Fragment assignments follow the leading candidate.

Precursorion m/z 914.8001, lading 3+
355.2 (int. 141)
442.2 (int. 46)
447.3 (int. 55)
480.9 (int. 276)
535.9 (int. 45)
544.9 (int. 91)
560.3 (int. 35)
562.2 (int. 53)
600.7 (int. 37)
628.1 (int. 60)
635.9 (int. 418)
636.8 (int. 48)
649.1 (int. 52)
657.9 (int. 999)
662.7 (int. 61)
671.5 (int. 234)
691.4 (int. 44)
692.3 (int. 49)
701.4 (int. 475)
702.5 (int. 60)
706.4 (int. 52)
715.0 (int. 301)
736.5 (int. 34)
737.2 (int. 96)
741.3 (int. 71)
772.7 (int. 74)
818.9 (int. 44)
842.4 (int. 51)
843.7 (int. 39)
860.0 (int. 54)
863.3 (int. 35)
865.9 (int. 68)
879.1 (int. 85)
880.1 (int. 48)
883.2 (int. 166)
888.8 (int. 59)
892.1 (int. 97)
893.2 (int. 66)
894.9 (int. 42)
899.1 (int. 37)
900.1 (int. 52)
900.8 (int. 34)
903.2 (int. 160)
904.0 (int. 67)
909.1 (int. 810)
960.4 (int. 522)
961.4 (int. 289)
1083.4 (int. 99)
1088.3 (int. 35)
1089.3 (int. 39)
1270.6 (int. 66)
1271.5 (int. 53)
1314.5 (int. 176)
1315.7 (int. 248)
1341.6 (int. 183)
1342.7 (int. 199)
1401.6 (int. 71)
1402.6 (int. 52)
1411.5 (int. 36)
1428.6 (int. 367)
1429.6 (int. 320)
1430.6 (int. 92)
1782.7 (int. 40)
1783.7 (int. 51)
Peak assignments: 447.3 [y2 +AK[TMT6plex]], 562.2 [y3 +D], 691.4 [y4 +E], 863.3 [y6 +GD], 960.4 [y7 +P], 480.9 [y7 2+], 1088.3 [y8 +Q], 544.9 [y8 2+], 1314.5 [y10 +PE], 657.9 [y10 2+], 1401.6 [y11 +S], 701.4 [y11 2+], 737.2 [y12 2+ +A], 628.1 [b4], 741.3 [b5 +L], 842.4 [b6 +T], 1270.6 [b10], 635.9 [b10 2+], 1341.6 [b11 +A], 671.5 [b11 2+], 1428.6 [b12 +S], 715.0 [b12 2+], 1782.7 [b15 +PEQ], 892.1 [b15 2+], 692.3 [y11-H2O 2+], 818.9 [b14-H2O 2+], 961.4 [y7 iso1], 1271.5 [b10 iso1], 1402.6 [y11 iso1], 1429.6 [b12 iso1], 1783.7 [b15 iso1]
Putative peptide: [TMT6plex]-EGVILTNENAASPEQPGDEDAK[TMT6plex], probability 99%
Modifications: a TMT 6/10/11-plex tag on the N-terminus and a TMT 6/10/11-plex tag on K22; Monoisotopic mass: 2741.3761 Da; Bonds covered: 12 of 21; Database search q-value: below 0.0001; Organism: Mus musculus; Residues whose order the peaks leave open: E1-I4, N7-A10, P13-E14, G17-D18, A21-K22

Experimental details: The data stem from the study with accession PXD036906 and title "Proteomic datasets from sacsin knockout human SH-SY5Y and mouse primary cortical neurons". Material from Mus musculus was analysed. Proteins were cut into peptides with trypsin. The fragmentation method was CID. MS2 resolution: low (0.5 m/z tolerance).